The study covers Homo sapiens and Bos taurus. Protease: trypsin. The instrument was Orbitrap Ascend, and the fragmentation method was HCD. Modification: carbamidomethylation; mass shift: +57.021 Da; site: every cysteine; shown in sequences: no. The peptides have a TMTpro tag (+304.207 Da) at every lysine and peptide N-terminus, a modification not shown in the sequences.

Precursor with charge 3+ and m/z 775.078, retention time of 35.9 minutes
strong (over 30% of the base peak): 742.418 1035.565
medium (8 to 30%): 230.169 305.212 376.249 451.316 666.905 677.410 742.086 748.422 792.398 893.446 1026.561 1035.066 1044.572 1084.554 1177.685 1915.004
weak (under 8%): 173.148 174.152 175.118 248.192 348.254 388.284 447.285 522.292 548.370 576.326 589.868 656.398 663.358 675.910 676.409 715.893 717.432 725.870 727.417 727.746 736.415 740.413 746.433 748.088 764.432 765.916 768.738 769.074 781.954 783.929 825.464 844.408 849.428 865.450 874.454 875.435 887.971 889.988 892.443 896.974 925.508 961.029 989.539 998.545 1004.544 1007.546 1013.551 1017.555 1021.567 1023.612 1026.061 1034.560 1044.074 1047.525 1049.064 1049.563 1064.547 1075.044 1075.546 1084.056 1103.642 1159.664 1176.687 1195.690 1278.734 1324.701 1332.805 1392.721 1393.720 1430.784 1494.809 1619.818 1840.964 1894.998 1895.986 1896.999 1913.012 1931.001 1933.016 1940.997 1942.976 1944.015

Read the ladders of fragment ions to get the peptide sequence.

Precursor at m/z 775.078 and 3+, hence neutral mass 2322.212 Da.

y series from the C-terminal end, starting value H2O + H+ (19.018):
y1 451.316: +432.298 = K(+304.21)
y3 677.410: +226.094 = maybe E + P; order not shown
y4 844.408: +166.998 = S(+79.97)
y? 1430.784: +586.376 = residues left unassigned
Whole peptide (MH+) minus the last y ion: 892.44 = residues left unassigned

For the b series, read from the N-terminus and start from a proton (1.007):
b1 376.249: +375.242 = A with the terminal +304.21
b2 447.285: +71.036 = A
b3 576.326: +129.041 = E
b4 663.358: +87.032 = S
b5 792.398: +129.040 = E
b6 893.446: +101.048 = T
b8 1047.525: +154.079 = maybe G + P; order not shown

From b 1047.525, y 844.408 and the neutral mass: 432.29 = K(+304.21)

From these steps alone: AAESET[154.079 Da]KS(+79.97)[226.094 Da]K.

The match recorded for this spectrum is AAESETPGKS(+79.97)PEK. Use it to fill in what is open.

154.079 = PG (calculated 154.074)
226.094 = PE (calculated 226.095)
Its calculated mass is 2322.229 Da, and the precursor gives 2322.212.

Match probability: 99%
Interpreted peaks:
ion	m/z
cleaved tag	305.212
a1	348.254
b1	376.249
b2	447.285
y1	451.316
b3	576.326
y5-98^2	589.868
b4	663.358
y7-98^2	666.905
y3	677.410
y7^2	715.893
y8-98^2	717.432
b9^2	740.413
prec-98^3	742.418
y4-98	746.433
prec-18^3	769.074
y9-98^2	781.954
b5	792.398
y10-98^2	825.464
y4	844.408
y10-18^2	865.450
y10^2	874.454
b6-18	875.435
b12-98^2	887.971
y11-98^2	889.988
b6	893.446
y12-98^2	925.508
b8	1047.525
y7-98	1332.805
y7	1430.784